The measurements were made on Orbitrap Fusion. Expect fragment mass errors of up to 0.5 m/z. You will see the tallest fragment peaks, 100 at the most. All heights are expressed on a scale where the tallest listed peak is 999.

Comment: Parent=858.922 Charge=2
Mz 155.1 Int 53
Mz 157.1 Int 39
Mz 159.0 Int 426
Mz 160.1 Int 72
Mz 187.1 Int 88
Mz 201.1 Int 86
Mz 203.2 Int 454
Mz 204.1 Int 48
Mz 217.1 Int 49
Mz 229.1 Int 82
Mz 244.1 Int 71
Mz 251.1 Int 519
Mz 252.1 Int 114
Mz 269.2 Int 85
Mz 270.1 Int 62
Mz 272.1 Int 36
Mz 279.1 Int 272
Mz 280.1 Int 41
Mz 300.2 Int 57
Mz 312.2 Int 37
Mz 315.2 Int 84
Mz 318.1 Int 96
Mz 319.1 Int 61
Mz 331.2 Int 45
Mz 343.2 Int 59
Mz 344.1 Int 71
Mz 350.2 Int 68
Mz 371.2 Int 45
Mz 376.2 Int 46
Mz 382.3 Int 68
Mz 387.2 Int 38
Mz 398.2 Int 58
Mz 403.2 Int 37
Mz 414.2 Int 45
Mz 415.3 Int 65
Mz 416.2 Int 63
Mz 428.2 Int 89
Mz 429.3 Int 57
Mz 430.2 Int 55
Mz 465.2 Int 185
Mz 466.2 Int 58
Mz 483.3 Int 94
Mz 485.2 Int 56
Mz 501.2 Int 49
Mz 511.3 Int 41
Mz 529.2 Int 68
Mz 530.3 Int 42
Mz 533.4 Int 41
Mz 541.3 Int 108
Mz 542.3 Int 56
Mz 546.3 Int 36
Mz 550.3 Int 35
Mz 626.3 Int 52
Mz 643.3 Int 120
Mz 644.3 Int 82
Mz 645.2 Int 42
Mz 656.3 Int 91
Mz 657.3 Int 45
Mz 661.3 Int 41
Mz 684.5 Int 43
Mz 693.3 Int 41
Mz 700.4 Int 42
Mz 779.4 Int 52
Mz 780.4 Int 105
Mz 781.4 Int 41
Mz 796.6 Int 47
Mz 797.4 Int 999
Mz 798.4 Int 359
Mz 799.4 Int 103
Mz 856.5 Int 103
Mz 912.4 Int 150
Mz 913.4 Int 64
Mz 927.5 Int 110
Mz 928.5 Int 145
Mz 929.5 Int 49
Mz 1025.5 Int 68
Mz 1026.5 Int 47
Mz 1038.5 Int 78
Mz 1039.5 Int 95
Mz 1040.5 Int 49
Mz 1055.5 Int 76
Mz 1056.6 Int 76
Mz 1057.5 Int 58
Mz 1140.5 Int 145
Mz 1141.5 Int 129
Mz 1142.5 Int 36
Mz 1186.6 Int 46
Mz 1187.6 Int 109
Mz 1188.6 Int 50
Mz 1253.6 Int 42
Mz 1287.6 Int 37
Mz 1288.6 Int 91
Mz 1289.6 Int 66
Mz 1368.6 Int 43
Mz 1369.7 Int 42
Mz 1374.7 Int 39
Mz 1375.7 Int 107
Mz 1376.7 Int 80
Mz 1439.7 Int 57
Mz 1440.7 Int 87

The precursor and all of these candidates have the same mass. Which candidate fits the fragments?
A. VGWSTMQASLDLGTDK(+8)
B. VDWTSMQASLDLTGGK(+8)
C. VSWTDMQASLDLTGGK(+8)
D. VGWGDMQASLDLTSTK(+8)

A: VGWSTMQASLDLGTDK(+8). Ion matches (b and y): 18 for A, 4 for B, 5 for C and 5 for D.

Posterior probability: 0.99
Annotation: 155.1 is y1, 371.2 is y3, 428.2 is y4, 541.3 is y5, 656.3 is y6, 856.5 is y8, 927.5 is y9, 1055.5 is y10, 1186.6 is y11, 1287.6 is y12, 1374.7 is y13, 157.1 is b2, 343.2 is b3, 1038.5 is y10-NH3, 315.2 is a3, 159.0 is imm(W), 657.3 is y6 iso1